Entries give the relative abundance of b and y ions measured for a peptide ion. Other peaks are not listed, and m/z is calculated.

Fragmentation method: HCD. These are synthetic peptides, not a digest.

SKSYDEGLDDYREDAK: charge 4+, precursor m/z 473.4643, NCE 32
147.1128;57 [y1+],
216.1343;24 [b2+],
218.1499;100 [y2+],
291.1319;7 [b5++],
303.1663;6 [b3+],
333.1768;3 [y3+],
391.1956;47 [y6++],
448.7090;21 [y7++],
466.2296;11 [b4+],
506.2225;74 [y8++],
562.7646;22 [y9++],
581.2566;36 [b5+],
591.2753;71 [y10++],
618.3206;4 [y5+],
655.7966;10 [y11++],
713.3101;3 [y12++],
767.3206;15 [b7+],
781.3839;10 [y6+],
896.4108;5 [y7+],
1011.4378;14 [y8+]

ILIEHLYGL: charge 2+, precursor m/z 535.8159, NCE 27
132.1019;9 [y1+],
189.1234;23 [y2+],
227.1754;47 [b2+],
340.2595;2 [b3+],
352.1867;5 [y3+],
422.7318;4 [y7++],
465.2708;3 [y4+],
470.2686;2 [b8++],
479.2738;5 [y8++],
602.3297;10 [y5+],
606.3610;9 [b5+],
719.4450;14 [b6+],
731.3723;16 [y6+],
844.4564;100 [y7+],
882.5084;21 [b7+],
939.5298;13 [b8+],
957.5404;32 [y8+]

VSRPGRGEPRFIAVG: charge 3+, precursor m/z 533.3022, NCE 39
175.1077;79 [y2+],
187.1077;19 [b2+],
246.1448;5 [y3+],
327.1957;33 [b6++],
343.2088;37 [b3+],
355.7065;9 [b7++],
420.2278;95 [b8++],
468.7541;9 [b9++],
620.3389;16 [b11++],
628.3489;100 [y12++],
676.8809;21 [b12++],
712.3995;25 [b13++],
749.9155;11 [y14++],
759.4512;81 [y7+],
945.5153;14 [y9+]

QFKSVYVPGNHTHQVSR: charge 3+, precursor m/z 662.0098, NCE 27
432.7254;13 [y7++],
566.7839;100 [y10++],
616.3182;20 [y11++],
626.3369;13 [y5+],
697.8499;33 [y12++],
727.3846;20 [y6+],
747.3840;13 [y13++],
790.9000;53 [y14++],
854.9475;40 [y15++],
1132.5607;20 [y10+]

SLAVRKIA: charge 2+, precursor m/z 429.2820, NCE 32
201.1234;19 [b2+],
203.1390;2 [y2+],
272.1605;4 [b3+],
293.7054;2 [y5++],
329.2239;9 [y6++],
331.2340;2 [y3+],
384.7581;7 [b7++],
385.7660;8 [y7++],
487.3351;6 [y4+],
527.3300;2 [b5+],
586.4035;23 [y5+],
655.4250;17 [b6+],
657.4406;100 [y6+],
770.5247;3 [y7+]

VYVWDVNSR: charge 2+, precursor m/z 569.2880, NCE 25
175.1190;17 [y1+],
263.1390;78 [b2+],
362.2074;13 [b3+],
376.1939;7 [y3+],
438.2221;10 [y7++],
475.2623;10 [y4+],
590.2892;38 [y5+],
776.3686;100 [y6+],
875.4370;94 [y7+],
876.4250;30 [b7+],
1038.5004;9 [y8+]

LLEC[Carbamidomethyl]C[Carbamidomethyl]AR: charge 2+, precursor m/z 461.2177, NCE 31
227.1754;11 [b2+],
404.6757;1 [y6++],
406.1867;10 [y3+],
566.2173;34 [y4+],
695.2599;100 [y5+],
808.3440;32 [y6+]